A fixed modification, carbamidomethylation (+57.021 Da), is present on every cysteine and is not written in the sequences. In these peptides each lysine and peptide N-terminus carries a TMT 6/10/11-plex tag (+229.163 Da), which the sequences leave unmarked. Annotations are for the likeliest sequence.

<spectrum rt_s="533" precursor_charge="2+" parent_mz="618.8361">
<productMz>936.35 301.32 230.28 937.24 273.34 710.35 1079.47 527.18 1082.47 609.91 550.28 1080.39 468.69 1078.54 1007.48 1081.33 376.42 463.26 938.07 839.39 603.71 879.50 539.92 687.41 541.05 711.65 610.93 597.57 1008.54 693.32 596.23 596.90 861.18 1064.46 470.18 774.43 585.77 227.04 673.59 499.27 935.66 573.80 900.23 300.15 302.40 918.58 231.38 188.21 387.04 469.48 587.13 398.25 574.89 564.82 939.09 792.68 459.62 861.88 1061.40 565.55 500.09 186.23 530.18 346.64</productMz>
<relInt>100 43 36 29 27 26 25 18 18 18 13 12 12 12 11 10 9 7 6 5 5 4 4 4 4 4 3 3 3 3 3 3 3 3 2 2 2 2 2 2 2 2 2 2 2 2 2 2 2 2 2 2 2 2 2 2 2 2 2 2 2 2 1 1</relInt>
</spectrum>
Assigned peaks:
376.42 y1
463.26 y2
550.28 y3
710.35 y4
839.39 y5
936.35 y6
468.69 y6++
301.32 b1
527.18 b3
687.41 b4
774.43 b5
693.32 y4-NH3
273.34 a1
499.27 a3
609.91 prec-H2O++
937.24 y6 isotope
Peptide matches: {"APECSSK": "very high, 99%"}
Modified residues: only the fixed ones | Calculated mass: 1235.6586 Da | Share of listed intensity explained: 59% | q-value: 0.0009 | Source protein: Guided entry of tail-anchored proteins factor CAMLG (Camlg, P49070) | Protein positions: 118-124 | Taxon: Mus musculus

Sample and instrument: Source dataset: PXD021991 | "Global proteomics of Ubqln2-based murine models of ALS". Organisms in this study: Homo sapiens and Mus musculus. Sample details: material: hippocampus; tmt channels: Ubqln2 knockout and wild type littermates mixed; method: TMT10-plex SPS-MS3, Orbitrap Fusion; fraction: 1. Cleaved with trypsin. The peptide ions were fragmented by CID. Low-resolution MS/MS; allow 0.5 m/z on fragment masses.